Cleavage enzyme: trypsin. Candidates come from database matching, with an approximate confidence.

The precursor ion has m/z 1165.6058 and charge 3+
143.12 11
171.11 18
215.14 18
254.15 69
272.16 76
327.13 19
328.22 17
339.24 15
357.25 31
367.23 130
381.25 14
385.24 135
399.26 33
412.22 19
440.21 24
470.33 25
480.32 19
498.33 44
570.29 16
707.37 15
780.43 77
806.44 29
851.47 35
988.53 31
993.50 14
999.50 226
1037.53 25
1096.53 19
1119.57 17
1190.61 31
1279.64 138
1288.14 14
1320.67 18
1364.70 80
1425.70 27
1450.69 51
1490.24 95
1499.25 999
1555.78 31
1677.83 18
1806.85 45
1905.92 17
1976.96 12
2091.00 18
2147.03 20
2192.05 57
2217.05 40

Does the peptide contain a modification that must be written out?
No, none.

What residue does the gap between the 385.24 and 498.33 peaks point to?
Measured gap 113.09 versus residue mass 113.08: a match to leucine or isoleucine (L/I).

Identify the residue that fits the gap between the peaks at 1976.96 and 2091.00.
Difference 114.04, in line with asparagine (N) (residue mass 114.04).

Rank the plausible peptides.
AVTLIPGDGIGPLVTNAVEQVMEAMHAPIFFEK
P(correct): 99%
Other possibilities: none close

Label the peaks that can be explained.
1499.25	y28++
1279.64	y23++
385.24	b4
367.23	b4-H2O
1490.24	y28-H2O++
1364.70	y25++
780.43	y6
272.16	b3
254.15	b3-H2O
2192.05	y19
1450.69	y12
1806.85	y15
498.33	b5
851.47	y7
1190.61	y10
988.53	y8
357.25	a4
1555.78	y29++
806.44	b9-H2O
470.33	a5
440.21	internal PGDGI
480.32	b5-H2O
1096.53	y19++
327.13	internal PGDG
1677.83	y14
215.14	internal TL
171.11	b2
2091.00	y18
1119.57	y9
1905.92	y16
328.22	internal TLI
570.29	y4
381.25	internal LIPG
1976.96	y17
143.12	a2

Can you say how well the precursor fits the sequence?
With a calculated m/z of 1165.6069, the error comes to -1.0 ppm.

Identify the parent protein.
Isocitrate dehydrogenase [NAD] regulatory subunit 1, mitochondrial (IDH1, Q8LFC0), residues 39 to 71 (not unique: other genes encoding it, 1).

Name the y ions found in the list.
y4, y6, y7, y8, y9, y10, y12, y14, y15, y16, y17, y18, y19, y23, y25, y28 and y29.

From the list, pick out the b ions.
b2, b3, b4 and b5.